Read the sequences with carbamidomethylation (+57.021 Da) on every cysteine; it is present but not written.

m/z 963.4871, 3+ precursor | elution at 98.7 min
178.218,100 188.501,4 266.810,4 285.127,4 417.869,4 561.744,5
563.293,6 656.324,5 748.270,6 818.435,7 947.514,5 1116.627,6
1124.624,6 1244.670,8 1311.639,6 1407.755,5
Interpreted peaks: {"563.29": "y(5)", "656.32": "b(11)++", "1116.63": "y(11)", "1311.64": "b(11)", "1407.76": "y(14)"}
Putative peptide: DLNK[+114.0429]SINPDEAVAYGAAVQAAILMGDK
Confidence: 60%

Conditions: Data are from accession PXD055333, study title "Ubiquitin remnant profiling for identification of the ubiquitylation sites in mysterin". The material is from Homo sapiens. Proteins were proteolysed with trypsin. Spectra from Orbitrap Fusion Lumos, fragmentation method HCD.